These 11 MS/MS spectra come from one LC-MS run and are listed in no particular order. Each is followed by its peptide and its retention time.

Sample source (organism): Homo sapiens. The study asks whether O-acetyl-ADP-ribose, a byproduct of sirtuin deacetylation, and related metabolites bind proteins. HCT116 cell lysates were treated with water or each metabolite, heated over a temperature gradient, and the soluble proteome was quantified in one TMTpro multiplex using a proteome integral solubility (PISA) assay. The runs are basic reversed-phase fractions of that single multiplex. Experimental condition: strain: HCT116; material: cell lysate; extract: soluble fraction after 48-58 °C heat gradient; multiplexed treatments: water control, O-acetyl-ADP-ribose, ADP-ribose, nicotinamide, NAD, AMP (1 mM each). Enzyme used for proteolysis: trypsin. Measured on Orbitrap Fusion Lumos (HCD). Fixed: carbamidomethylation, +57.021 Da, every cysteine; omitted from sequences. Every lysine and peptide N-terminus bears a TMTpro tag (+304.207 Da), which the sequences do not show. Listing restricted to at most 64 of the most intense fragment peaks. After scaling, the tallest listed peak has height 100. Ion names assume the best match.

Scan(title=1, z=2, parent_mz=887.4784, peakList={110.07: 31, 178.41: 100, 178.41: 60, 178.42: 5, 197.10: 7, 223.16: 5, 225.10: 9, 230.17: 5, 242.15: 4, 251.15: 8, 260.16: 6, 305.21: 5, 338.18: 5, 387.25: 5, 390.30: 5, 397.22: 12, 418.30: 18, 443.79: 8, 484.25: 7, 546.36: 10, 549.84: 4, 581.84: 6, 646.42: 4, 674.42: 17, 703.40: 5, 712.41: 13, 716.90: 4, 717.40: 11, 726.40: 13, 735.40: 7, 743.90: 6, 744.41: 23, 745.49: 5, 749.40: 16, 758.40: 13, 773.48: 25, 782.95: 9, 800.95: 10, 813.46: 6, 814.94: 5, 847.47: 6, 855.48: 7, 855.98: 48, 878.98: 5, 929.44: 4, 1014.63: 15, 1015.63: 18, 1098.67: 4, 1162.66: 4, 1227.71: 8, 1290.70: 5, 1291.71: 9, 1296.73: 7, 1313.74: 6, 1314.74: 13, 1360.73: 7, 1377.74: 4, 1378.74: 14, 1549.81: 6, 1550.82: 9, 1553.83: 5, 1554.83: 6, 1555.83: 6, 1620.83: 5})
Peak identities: 110.07 (imm(H)), 242.15 (y2-18), 260.16 (y2), 305.21 (cleaved tag), 338.18 (SHI internal), 390.30 (a1), 397.22 (y3), 418.30 (b1), 484.25 (y4), 546.36 (b2), 646.42 (a3), 674.42 (b3), 745.49 (a4), 773.48 (b4), 855.48 (prec-64(2+)), 1014.63 (b6), 1015.63 (b6 13C), 1290.70 (b8), 1313.74 (b9-64), 1377.74 (b9)
Leading candidate: LQQVLQM[+15.9949]ESHIQ
Confidence: very strong
RT (min): 53.2

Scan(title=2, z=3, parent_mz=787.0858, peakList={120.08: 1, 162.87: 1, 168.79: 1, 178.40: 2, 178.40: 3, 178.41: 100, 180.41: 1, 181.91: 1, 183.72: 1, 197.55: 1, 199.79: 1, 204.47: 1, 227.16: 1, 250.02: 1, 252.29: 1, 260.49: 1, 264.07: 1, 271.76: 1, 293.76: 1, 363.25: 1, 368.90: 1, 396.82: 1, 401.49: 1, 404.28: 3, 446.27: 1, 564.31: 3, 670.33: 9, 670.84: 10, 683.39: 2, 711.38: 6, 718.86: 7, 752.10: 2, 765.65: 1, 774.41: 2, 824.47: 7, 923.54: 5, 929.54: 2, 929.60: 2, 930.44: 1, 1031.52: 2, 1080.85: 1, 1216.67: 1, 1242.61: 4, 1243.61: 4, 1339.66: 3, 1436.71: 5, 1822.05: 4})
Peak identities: 120.08 (imm(F)), 404.28 (b1), 446.27 (y4), 564.31 (b2), 670.33 (y12(2+)), 670.84 (y12(2+) 13C), 683.39 (a3), 711.38 (b3), 718.86 (y13(2+)), 774.41 (y7), 824.47 (b4), 923.54 (b5), 1031.52 (y9), 1242.61 (y11), 1243.61 (y11 13C), 1339.66 (y12), 1436.71 (y13)
Leading candidate: VCFLVPPPNQEAQEAVTR
Confidence: very strong
RT (min): 65.8

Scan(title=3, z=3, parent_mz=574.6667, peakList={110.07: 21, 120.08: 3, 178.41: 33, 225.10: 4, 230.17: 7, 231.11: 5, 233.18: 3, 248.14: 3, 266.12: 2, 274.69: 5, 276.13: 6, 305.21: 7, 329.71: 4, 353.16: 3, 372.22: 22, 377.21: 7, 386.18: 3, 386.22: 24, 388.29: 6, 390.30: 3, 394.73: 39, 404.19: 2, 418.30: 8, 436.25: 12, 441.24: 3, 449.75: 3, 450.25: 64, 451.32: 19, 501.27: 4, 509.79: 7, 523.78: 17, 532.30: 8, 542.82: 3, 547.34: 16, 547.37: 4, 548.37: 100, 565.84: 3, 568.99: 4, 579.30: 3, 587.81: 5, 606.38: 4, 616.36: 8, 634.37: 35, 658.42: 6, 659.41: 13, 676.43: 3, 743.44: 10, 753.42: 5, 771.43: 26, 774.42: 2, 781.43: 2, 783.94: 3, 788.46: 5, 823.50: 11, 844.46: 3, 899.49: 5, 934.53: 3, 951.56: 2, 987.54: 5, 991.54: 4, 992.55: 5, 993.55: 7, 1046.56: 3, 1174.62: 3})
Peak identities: 110.07 (imm(H)), 120.08 (imm(F)), 225.10 (SH internal), 248.14 (QF-28 internal), 266.12 (HQ internal), 274.69 (y2(2+)), 276.13 (QF internal), 305.21 (cleaved tag), 353.16 (SHQ internal), 377.21 (b4-18(2+)), 386.22 (b4(2+)), 390.30 (a1), 404.19 (QFQ internal), 418.30 (b1), 441.24 (b5-18(2+)), 450.25 (b5(2+)), 451.32 (y1), 523.78 (b6(2+)), 547.34 (b2), 548.37 (y2), 568.99 (prec-17(3+)), 579.30 (b7-17(2+)), 587.81 (b7(2+)), 606.38 (a3), 616.36 (b3-18), 634.37 (b3), 658.42 (y3-18), 659.41 (y3-17), 676.43 (y3), 743.44 (a4), 753.42 (b4-18), 771.43 (b4), 823.50 (y4), 899.49 (b5), 934.53 (y5-17), 951.56 (y5), 1046.56 (b6), 1174.62 (b7)
Leading candidate: IESHQFQPK
Confidence: very strong
RT (min): 15.5

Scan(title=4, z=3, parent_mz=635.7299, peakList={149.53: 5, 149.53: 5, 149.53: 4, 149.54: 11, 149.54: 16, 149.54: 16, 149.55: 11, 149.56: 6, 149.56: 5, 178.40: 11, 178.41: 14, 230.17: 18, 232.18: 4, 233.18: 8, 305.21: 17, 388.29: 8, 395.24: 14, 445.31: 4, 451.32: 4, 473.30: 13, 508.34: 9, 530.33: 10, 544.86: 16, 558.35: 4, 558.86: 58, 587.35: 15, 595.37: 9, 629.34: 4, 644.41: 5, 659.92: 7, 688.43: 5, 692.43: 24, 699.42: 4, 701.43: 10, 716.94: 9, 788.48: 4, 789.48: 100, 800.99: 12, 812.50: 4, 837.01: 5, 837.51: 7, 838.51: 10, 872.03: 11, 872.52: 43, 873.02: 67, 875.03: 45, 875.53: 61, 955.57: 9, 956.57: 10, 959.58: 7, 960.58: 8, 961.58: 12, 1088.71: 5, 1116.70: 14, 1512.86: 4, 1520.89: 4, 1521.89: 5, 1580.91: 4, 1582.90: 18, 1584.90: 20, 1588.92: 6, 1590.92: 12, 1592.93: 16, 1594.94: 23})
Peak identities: 305.21 (cleaved tag), 395.24 (y5(2+)), 445.31 (a2), 451.32 (y1), 473.30 (b2), 508.34 (y2), 530.33 (b3), 558.86 (b6(2+)), 587.35 (b4), 595.37 (y3), 644.41 (GGPK internal), 659.92 (y7(2+)), 688.43 (y8(2+)), 692.43 (y4), 699.42 (b9(2+)), 716.94 (y9(2+)), 789.48 (y5), 1088.71 (a6), 1116.70 (b6)
Leading candidate: PAGGPKPPSGK
Confidence: very strong
RT (min): 12.6

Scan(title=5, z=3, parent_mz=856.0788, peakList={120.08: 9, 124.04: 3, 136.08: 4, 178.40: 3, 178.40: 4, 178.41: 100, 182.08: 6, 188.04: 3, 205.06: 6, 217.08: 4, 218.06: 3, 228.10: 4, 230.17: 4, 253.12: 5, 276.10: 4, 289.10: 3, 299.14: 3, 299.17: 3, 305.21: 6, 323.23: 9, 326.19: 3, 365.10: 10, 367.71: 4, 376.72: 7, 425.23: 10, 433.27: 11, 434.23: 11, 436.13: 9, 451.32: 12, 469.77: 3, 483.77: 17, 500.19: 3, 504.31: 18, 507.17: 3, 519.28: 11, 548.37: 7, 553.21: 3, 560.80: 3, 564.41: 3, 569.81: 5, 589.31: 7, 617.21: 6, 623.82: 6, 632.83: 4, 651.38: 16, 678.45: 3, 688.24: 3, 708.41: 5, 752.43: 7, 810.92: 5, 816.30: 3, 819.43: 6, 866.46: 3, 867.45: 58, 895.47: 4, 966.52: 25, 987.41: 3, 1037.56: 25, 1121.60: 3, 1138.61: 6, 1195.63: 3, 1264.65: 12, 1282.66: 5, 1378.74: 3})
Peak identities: 120.08 (imm(F)), 136.08 (imm(Y)), 182.08 (y1), 205.06 (GM[+15.9949] internal), 217.08 (TD internal), 218.06 (CG internal), 253.12 (y2), 276.10 (GM[+15.9949]A internal), 289.10 (ACG internal), 299.17 (LGQ internal), 305.21 (cleaved tag), 365.10 (CGM[+15.9949] internal), 433.27 (b1), 436.13 (ACGM[+15.9949] internal), 504.31 (b2), 553.21 (y5-64), 617.21 (y5), 651.38 (b3), 688.24 (y6), 752.43 (b4), 816.30 (y8), 867.45 (b5), 966.52 (b6), 1037.56 (b7), 1138.61 (b8), 1195.63 (b9), 1264.65 (b10-18), 1282.66 (b10)
Leading candidate: QAFTDVATGSLGQGLGAACGM[+15.9949]AY
Confidence: very strong
RT (min): 72.2

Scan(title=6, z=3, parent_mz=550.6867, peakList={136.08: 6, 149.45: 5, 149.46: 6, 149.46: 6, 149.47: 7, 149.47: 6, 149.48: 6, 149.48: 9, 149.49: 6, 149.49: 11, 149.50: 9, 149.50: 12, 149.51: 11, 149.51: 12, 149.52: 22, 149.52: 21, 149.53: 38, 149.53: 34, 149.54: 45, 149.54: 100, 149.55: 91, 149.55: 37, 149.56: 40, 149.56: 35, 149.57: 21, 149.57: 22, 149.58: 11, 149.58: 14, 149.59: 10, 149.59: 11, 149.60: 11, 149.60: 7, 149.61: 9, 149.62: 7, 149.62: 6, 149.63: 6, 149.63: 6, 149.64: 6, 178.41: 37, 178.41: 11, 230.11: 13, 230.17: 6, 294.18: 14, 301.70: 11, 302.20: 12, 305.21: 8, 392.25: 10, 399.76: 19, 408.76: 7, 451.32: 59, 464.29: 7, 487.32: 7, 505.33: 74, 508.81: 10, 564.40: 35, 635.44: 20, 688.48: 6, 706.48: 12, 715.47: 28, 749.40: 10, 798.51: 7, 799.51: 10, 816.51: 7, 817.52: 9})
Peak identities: 305.21 (cleaved tag), 392.25 (b1), 451.32 (y1), 487.32 (b2-18), 505.33 (b2), 564.40 (y2), 635.44 (y3), 706.48 (y4), 715.47 (b4), 798.51 (b5-18), 816.51 (b5), 817.52 (y5-17)
Leading candidate: SLPLTQAALK
Confidence: very strong
RT (min): 59.5

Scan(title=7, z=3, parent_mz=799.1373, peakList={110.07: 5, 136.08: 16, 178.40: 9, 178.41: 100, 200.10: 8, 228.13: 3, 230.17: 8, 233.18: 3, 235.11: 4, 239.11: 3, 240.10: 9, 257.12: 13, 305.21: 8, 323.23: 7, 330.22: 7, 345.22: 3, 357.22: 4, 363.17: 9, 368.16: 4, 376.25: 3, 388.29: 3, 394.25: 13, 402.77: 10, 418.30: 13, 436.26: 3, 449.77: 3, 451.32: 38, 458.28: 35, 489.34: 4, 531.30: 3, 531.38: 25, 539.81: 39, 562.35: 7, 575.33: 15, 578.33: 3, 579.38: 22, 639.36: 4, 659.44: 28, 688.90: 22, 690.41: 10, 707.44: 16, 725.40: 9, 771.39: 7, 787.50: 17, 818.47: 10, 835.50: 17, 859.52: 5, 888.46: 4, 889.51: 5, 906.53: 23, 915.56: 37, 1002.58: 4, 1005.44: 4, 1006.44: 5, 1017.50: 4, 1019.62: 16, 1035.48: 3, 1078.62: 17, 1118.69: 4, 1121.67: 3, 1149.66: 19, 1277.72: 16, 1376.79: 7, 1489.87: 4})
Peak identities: 136.08 (imm(Y)), 200.10 (AQ internal), 228.13 (QV internal), 235.11 (YA internal), 257.12 (QQ internal), 305.21 (cleaved tag), 363.17 (QYA internal), 418.30 (b1), 451.32 (y1), 531.38 (b2), 562.35 (y2-17), 579.38 (y2), 659.44 (b3), 690.41 (y3-17), 707.44 (y3), 787.50 (b4), 818.47 (y4-17), 835.50 (y4), 889.51 (y5-17), 906.53 (y5), 915.56 (b5), 1002.58 (y6-17), 1019.62 (y6), 1078.62 (b6), 1118.69 (y7), 1149.66 (b7), 1277.72 (b8), 1376.79 (b9), 1489.87 (b10)
Leading candidate: LIQQQYAQVLAQQQK
Confidence: very strong
RT (min): 59.2

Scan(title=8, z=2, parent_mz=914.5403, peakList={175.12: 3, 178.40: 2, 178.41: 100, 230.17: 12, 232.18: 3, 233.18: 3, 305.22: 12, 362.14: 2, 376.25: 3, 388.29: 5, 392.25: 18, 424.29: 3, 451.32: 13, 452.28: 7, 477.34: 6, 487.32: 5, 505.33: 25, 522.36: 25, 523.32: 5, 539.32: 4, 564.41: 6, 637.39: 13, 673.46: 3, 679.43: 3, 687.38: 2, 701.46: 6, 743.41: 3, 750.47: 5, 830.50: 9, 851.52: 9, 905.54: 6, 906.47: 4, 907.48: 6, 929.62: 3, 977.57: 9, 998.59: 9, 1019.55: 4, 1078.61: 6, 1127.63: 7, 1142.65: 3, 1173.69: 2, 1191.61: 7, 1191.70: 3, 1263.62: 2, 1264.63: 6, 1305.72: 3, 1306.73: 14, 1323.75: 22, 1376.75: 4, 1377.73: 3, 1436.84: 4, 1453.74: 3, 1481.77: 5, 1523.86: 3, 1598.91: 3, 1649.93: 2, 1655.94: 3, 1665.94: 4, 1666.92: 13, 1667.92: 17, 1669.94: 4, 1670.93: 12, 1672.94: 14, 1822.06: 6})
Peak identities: 305.22 (cleaved tag), 392.25 (b1), 451.32 (y1), 477.34 (a2), 487.32 (b2-18), 505.33 (b2), 522.36 (y2), 637.39 (y3), 673.46 (a4), 701.46 (b4), 750.47 (y4), 830.50 (b5), 851.52 (y5), 905.54 (prec-18(2+)), 977.57 (b6), 998.59 (y6), 1078.61 (b7), 1127.63 (y7), 1173.69 (b8-18), 1191.70 (b8), 1306.73 (b9), 1323.75 (y9), 1436.84 (y10)
Leading candidate: SLPVEFTIDAK
Confidence: very strong
RT (min): 77.9

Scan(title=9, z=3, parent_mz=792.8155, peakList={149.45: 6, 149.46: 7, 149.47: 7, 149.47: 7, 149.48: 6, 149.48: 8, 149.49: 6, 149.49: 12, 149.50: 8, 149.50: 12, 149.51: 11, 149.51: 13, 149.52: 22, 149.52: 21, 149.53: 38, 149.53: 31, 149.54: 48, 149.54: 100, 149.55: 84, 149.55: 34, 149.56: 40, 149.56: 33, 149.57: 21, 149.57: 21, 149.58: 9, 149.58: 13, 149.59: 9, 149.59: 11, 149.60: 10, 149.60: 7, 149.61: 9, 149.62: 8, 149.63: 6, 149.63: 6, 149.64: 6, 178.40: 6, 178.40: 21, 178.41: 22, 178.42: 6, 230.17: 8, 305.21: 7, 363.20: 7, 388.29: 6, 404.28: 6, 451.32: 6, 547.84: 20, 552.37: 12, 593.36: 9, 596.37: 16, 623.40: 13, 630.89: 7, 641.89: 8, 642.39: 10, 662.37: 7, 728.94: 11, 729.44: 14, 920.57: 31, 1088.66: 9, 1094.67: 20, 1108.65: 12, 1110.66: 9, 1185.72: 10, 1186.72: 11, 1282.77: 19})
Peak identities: 305.21 (cleaved tag), 404.28 (b1), 451.32 (y1), 547.84 (b4(2+)), 552.37 (y2), 593.36 (y9(2+)), 596.37 (b5(2+)), 623.40 (y3), 641.89 (y10(2+)), 642.39 (y10(2+) 13C), 662.37 (b3), 728.94 (b8(2+)), 729.44 (b8(2+) 13C), 920.57 (y6), 1088.66 (y8), 1094.67 (b4), 1185.72 (y9), 1186.72 (y9 13C), 1282.77 (y10)
Leading candidate: VEEKPPPAPSIATK
Confidence: very strong
RT (min): 31.7

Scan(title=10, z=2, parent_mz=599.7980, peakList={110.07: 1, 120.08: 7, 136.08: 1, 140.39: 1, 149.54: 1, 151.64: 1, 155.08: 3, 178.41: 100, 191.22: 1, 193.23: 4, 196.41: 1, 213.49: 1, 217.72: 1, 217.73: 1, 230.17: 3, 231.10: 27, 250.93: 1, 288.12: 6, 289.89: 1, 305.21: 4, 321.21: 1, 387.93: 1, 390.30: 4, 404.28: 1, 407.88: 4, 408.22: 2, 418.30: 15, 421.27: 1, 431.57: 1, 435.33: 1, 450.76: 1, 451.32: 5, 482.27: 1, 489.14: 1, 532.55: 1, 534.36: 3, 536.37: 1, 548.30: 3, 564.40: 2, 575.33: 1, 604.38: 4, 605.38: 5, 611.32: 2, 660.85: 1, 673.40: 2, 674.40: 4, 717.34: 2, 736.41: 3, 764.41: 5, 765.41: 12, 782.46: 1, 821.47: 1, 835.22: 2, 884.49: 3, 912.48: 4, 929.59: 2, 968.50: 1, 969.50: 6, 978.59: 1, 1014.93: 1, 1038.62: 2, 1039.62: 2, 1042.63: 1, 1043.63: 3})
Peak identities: 120.08 (imm(F)), 231.10 (y2), 288.12 (y3), 305.21 (cleaved tag), 390.30 (a1), 418.30 (b1), 604.38 (b2), 736.41 (a3), 764.41 (b3), 968.50 (b5)
Leading candidate: IWCFGPD
Confidence: strong
RT (min): 75.5

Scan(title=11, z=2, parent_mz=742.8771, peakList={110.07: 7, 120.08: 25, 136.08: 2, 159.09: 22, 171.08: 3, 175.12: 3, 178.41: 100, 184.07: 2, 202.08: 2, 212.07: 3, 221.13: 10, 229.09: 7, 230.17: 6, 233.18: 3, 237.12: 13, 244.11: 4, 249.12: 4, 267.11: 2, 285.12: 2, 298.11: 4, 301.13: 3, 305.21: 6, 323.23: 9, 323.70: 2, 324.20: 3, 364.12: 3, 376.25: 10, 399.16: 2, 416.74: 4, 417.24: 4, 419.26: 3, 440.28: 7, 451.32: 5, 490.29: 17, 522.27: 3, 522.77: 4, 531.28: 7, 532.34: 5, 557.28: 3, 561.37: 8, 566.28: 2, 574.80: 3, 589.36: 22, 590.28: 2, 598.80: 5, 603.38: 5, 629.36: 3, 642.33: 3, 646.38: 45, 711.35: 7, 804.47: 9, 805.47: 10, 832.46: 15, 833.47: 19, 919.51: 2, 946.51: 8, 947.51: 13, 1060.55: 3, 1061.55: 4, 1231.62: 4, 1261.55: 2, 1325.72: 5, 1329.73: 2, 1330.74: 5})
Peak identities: 120.08 (imm(F)), 159.09 (imm(W)), 237.12 (y2), 305.21 (cleaved tag), 376.25 (b1), 490.29 (b2), 561.37 (a3), 589.36 (b3), 629.36 (b4-17), 646.38 (b4), 804.47 (a5), 832.46 (b5), 946.51 (b6), 1060.55 (b7)
Leading candidate: ANVGWNNSTFA
Confidence: very strong
RT (min): 44.6